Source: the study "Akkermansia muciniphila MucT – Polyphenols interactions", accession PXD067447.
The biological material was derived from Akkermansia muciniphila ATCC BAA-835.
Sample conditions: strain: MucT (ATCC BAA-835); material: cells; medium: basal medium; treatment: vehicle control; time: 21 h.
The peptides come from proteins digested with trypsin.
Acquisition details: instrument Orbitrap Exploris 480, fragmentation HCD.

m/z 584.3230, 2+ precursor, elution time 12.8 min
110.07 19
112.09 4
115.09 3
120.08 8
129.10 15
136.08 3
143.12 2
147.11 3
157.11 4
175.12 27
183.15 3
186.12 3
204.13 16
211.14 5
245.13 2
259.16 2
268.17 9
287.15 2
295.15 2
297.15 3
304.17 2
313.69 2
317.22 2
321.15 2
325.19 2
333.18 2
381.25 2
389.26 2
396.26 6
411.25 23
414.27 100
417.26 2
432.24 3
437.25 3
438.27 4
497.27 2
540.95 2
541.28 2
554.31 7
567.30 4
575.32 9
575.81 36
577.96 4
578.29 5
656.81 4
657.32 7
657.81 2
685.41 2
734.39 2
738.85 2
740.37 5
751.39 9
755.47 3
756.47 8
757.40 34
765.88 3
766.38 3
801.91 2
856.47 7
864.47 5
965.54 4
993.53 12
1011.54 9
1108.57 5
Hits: {"RFLPQDVHR": "99%"}
Modified residues: none | Molecular formula: C52H82N18O13 | Precursor mass error: +0.5 ppm | Bond coverage: 6 of 8 | Protein match: Type III restriction protein res subunit (Amuc_1522, B2ULF6) | Protein positions: 466-474 | Species: Akkermansia muciniphila | Residues the ladder does not order: P4-D6
Identified fragments: 175.12: y1 +R, 411.25: y3 +VH, 751.39: y6 +PQD, 864.47: y7 +L, 1011.54: y8 +F, 417.26: b3 +RFL, 757.40: b6 +PQD, 856.47: b7 +V, 993.53: b8 +H, 497.27: b8(2+), 157.11: y1-H2O, 295.15: y2-NH3, 287.15: b2-NH3, 740.37: b6-NH3, 389.26: a3, 965.54: a8, 575.32: p-H2O(2+), 575.81: p-NH3(2+), 183.15: LP-CO internal, 211.14: LP internal, 110.07: imm H, 112.09: imm R-NH3, 120.08: imm F